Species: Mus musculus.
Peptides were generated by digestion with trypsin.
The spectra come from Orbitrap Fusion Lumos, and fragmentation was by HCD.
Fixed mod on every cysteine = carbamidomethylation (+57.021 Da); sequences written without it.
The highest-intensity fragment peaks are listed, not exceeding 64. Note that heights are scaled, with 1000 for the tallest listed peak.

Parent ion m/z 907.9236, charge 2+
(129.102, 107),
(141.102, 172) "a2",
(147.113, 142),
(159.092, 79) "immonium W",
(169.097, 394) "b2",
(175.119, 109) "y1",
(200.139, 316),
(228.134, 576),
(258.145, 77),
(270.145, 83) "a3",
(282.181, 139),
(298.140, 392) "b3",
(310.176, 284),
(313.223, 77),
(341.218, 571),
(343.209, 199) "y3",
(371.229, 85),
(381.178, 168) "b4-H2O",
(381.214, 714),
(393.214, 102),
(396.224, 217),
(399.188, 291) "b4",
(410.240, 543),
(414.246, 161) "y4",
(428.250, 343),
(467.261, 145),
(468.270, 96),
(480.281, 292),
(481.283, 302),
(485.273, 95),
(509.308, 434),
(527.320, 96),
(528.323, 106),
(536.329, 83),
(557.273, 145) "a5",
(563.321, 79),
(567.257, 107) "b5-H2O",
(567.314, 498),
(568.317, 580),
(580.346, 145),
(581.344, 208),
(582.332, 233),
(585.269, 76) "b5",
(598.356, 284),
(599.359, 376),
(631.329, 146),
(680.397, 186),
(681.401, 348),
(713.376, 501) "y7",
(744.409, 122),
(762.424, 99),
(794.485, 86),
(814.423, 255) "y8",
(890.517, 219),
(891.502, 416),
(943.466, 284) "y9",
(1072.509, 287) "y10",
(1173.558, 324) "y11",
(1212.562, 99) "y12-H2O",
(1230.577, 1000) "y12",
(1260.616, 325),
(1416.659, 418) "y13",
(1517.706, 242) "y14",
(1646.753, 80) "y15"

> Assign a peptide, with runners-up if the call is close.
PAETWGTEETPAMAPAR [99%]

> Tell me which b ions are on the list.
b2, b3, b4 and b5.

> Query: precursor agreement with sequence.
The error is +1.2 ppm, given a calculated m/z of 907.9225.

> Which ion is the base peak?
m/z: 1230.577 | Ion: y12 | Description: the last 12 residues (GTEETPAMAPAR), charge 1+

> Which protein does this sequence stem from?
Biogenesis of lysosome-related organelles complex 1 subunit 3 (Bloc1s3, Q5U5M8), residues 83 to 99.